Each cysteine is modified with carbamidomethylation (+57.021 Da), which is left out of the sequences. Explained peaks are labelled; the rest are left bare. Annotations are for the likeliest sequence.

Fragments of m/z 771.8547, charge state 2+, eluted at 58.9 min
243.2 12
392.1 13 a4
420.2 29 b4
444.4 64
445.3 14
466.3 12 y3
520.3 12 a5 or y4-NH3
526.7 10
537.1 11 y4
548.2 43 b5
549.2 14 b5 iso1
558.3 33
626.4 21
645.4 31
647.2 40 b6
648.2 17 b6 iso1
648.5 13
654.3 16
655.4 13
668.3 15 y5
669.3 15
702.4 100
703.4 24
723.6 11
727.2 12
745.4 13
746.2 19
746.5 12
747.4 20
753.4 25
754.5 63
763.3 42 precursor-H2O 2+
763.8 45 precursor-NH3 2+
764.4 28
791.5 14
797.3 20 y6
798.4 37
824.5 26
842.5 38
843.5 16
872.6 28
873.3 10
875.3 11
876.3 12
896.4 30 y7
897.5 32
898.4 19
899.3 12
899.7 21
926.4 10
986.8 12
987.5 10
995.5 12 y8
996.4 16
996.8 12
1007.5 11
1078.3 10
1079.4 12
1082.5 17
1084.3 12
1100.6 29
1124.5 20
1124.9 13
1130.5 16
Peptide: [Gln->pyro-Glu]-QGNHQVVEMAYQR
Confidence in the match: 99%
Not ruled out: none close
Calculated mass: 1541.7045 Da
Precursor error: -6.3 ppm
Intensity explained: 25%
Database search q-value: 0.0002
Taxon: Prymnesium parvum
Precursor neutral mass: 1541.695 Da
Residues the ladder does not order: Q1-H4, Y11-R13

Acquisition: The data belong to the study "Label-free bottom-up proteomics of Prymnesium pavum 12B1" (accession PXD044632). Organism(s): Prymnesium parvum. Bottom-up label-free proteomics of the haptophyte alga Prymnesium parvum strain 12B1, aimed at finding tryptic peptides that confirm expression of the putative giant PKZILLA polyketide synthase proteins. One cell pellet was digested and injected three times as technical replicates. Conditions of this sample: strain: 12B1; material: lyophilized cell pellet; extract: tryptic peptides (urea/SDS lysate). Digest: trypsin. Which instrument and fragmentation? Orbitrap Fusion and CID. Fragments were measured at unit resolution, so match them within 0.5 m/z.